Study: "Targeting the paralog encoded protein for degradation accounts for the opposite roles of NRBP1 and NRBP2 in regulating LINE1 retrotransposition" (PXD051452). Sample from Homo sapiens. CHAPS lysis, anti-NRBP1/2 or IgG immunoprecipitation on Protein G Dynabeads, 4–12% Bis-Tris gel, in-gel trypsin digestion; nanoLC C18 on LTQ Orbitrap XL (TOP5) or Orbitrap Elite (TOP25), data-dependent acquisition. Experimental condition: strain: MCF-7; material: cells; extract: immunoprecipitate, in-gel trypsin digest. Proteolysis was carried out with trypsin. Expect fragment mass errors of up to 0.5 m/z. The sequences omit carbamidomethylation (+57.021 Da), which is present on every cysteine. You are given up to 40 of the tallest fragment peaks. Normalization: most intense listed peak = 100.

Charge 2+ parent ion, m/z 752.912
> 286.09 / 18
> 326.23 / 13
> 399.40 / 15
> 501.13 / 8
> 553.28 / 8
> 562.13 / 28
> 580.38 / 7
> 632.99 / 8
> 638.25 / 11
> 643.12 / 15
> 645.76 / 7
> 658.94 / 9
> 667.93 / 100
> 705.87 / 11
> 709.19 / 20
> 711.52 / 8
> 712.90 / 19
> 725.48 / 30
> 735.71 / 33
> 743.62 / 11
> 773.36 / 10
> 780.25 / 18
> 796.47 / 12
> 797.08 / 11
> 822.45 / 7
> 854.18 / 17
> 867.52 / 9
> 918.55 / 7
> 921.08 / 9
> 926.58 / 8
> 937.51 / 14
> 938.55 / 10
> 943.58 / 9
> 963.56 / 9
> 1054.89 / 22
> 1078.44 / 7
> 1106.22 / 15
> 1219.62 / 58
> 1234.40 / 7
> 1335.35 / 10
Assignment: GIPLDAAAAYYLPR(+14.02)
Match probability: 90%
PTMs: methylation on R14
Theoretical neutral mass: 1503.8086 Da
Measured neutral mass: 1503.809 Da
Peak assignments:
286.09  y2
399.40  y3
562.13  y4
638.25  b7
667.93  y12 2+
709.19  b8
725.48  y5
743.62  p-H2O 2+
780.25  b9
796.47  y6
867.52  y7
943.58  b10
1078.44  a11
1219.62  b12